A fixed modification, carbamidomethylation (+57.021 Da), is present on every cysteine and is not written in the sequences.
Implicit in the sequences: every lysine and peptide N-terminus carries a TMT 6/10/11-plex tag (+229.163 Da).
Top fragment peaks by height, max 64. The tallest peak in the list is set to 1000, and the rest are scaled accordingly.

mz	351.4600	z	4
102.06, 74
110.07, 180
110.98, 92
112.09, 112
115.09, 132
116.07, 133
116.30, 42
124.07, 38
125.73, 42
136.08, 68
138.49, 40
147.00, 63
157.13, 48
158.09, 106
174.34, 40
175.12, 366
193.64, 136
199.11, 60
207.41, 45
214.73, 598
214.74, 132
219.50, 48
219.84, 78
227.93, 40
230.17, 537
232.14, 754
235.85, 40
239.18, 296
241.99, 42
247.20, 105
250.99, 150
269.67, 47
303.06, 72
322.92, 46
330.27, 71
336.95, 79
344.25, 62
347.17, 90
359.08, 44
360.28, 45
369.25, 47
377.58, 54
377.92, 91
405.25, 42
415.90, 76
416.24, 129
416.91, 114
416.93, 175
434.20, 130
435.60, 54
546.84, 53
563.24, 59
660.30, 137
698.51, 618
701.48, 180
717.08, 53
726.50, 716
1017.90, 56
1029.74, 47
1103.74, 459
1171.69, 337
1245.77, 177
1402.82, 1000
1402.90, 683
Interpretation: RKPESDGR (0.99)
PTMs: only the fixed ones | Calculated monoisotopic mass: 1401.8094 Da | Mass error: +1.1 ppm | Source protein: ARL14 effector protein (ARL14EP, Q8N8R7) | Species: Homo sapiens | Observed mass: 1401.811 Da
Peak annotations:
102.06, 74 [Imm-E]
110.07, 180 [?]
110.98, 92 [?]
112.09, 112 [Imm-R-17]
115.09, 132 [?]
116.07, 133 [?]
116.30, 42 [?]
124.07, 38 [?]
125.73, 42 [?]
136.08, 68 [?]
138.49, 40 [?]
147.00, 63 [?]
157.13, 48 [?]
158.09, 106 [y1-17]
174.34, 40 [?]
175.12, 366 [y1]
193.64, 136 [b1(2+)]
199.11, 60 [?]
207.41, 45 [?]
214.73, 598 [?]
214.74, 132 [?]
219.50, 48 [?]
219.84, 78 [?]
227.93, 40 [?]
230.17, 537 [tag ion]
232.14, 754 [y2]
235.85, 40 [?]
239.18, 296 [?]
241.99, 42 [?]
247.20, 105 [?]
250.99, 150 [?]
269.67, 47 [?]
303.06, 72 [?]
322.92, 46 [?]
330.27, 71 [?]
336.95, 79 [?]
344.25, 62 [?]
347.17, 90 [y3]
359.08, 44 [?]
360.28, 45 [?]
369.25, 47 [?]
377.58, 54 [?]
377.92, 91 [?]
405.25, 42 [?]
415.90, 76 [?]
416.24, 129 [?]
416.91, 114 [?]
416.93, 175 [?]
434.20, 130 [y4]
435.60, 54 [?]
546.84, 53 [?]
563.24, 59 [y5]
660.30, 137 [y6]
698.51, 618 [?]
701.48, 180 [?]
717.08, 53 [?]
726.50, 716 [b2-17]
1017.90, 56 [?]
1029.74, 47 [?]
1103.74, 459 [?]
1171.69, 337 [b6]
1245.77, 177 [?]
1402.82, 1000 [parent]
1402.90, 683 [?]

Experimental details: This sample is of Homo sapiens origin. Experimental condition: strain: iPSC line with NKX2-1 GFP and SFTPC tdTomato reporters; material: iPSC-derived alveolar epithelial type 2 cells; genotype: doxycycline-inducible KRAS G12D in AAVS1; extract: whole proteome; tmt mix: doxycycline vs vehicle. Proteins were digested with trypsin. Tandem mass spectra were obtained on Q Exactive HF-X. Charge deconvolution was applied to those fragments whose charge was readable.